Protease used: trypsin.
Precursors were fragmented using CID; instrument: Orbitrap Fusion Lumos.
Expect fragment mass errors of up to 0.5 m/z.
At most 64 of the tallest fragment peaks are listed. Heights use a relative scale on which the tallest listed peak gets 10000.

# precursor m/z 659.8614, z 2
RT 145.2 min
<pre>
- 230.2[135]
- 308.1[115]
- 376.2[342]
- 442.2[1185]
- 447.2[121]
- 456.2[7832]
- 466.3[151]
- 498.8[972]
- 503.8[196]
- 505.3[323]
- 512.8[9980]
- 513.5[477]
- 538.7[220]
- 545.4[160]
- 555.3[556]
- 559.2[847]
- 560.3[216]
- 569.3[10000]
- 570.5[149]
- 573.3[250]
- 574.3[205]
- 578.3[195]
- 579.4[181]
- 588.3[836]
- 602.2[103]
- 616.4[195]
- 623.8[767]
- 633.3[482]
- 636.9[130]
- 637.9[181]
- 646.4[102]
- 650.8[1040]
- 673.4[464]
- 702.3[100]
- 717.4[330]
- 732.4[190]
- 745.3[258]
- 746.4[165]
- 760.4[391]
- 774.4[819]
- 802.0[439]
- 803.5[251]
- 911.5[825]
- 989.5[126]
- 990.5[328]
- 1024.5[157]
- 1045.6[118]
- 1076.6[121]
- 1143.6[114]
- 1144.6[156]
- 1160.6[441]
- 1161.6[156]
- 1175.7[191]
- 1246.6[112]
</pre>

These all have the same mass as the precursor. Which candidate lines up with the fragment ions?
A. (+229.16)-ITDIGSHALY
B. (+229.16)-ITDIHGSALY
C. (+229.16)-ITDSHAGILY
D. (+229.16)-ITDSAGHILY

Answer: D, (+229.16)-ITDSAGHILY. Per candidate, the matched b and y ions number 5 for A, 5 for B, 9 for C and 13 for D.

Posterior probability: 99%
Peak identities:
569.3 → b9²⁺
512.8 → b8²⁺
456.2 → b7²⁺
650.8 → parent-H2O²⁺
559.2 → b3
911.5 → b7
774.4 → b6
673.4 → y6
760.4 → y7
717.4 → b5
560.3 → b3+i